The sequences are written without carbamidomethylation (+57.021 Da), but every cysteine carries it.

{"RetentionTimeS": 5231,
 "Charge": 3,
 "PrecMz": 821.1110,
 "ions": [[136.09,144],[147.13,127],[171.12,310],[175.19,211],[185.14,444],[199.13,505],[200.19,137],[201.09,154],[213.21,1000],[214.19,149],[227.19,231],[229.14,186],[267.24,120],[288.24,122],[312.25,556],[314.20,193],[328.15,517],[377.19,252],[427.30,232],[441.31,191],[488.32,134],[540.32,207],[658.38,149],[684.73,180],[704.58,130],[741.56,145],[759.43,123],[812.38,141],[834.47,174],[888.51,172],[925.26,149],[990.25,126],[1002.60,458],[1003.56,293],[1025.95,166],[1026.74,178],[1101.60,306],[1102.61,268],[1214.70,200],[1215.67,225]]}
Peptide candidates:
* LVVVPESVGSSPDDLHNLLITEK (90%)
Mods: none
Elemental formula: C109H181N27O37
Error: +0.0 ppm
Cleavages seen: 6 of 22
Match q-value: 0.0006
From protein: Linear gramicidin synthetase subunit D (mps2, Q3L891)
Protein positions: 250-272
Neutral mass: 2460.311 Da
Stretches of unproven order: L1-V2, P5-S11, P12-I20, T21-E22
Ion assignments: 147.13 = y1 | 377.19 = y3 | 704.58 = y12²⁺ | 1025.95 = y19²⁺ | 684.73 = y19³⁺ | 213.21 = b2 | 312.25 = b3 | 185.14 = a2

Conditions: The sample analysed here came from Mycolicibacterium smegmatis. Conditions of this sample: material: whole cells; medium: Middlebrook 7H9; time: mid-exponential phase (OD600 0.8); genotype: nagA deletion mutant. The digest was prepared with trypsin. The instrument was Orbitrap Fusion. Fragment masses are of low resolution, good to about 0.5 m/z.